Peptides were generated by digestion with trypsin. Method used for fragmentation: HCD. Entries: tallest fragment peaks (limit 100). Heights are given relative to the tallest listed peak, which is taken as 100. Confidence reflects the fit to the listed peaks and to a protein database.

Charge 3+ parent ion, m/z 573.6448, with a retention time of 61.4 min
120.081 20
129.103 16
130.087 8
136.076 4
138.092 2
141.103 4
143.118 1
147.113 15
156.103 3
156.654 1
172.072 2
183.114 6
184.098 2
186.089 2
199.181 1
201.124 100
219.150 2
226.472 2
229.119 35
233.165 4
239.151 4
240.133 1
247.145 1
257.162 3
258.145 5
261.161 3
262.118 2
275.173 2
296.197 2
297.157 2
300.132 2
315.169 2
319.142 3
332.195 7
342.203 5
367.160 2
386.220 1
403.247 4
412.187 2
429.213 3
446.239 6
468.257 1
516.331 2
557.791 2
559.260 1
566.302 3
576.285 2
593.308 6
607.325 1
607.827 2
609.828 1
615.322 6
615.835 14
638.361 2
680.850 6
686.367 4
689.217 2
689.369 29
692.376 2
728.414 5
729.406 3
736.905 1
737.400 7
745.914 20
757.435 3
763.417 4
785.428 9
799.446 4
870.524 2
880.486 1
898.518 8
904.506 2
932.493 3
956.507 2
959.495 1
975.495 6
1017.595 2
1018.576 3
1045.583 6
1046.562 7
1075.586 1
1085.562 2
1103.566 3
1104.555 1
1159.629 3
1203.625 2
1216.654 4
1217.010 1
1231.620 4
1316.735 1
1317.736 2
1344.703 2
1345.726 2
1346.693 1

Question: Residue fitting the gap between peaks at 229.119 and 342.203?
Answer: It works out to 113.084, which fits leucine or isoleucine (L/I) (residue mass 113.084).

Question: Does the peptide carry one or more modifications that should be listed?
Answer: No.

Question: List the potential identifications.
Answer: DLLFVRPDAVFNGQK, probability 99%

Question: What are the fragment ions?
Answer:
a2: 201.12
b2: 229.12
y12++: 689.37
immonium F: 120.08
y13++: 745.91
y1-H2O: 129.10
y1: 147.11
y11++: 615.84
y1-NH3: 130.09
y3: 332.20
y13-NH3++: 737.40
y12-NH3++: 680.85
y9: 975.50
y5: 593.31
y4: 446.24
b3: 342.20
y2-NH3: 258.15
internal LF-CO: 233.17
internal FVR: 403.25
y7: 763.42
y4-NH3: 429.21
internal FNG: 319.14
y10++: 566.30
internal LF: 261.16
y2-H2O: 257.16
internal LFVR: 516.33
y11-NH3++ isotope: 607.83
y5++: 297.16
internal FN: 262.12
y2: 275.17
y10-NH3++: 557.79
internal FV-CO: 219.15
y5-NH3: 576.29
y2++: 138.09
internal NG: 172.07
y3-NH3: 315.17
internal GQ: 186.09
y6: 692.38
internal NGQ: 300.13
y13-H2O++: 736.91
internal VRPD: 468.26
internal FV: 247.15
y11-NH3++: 607.33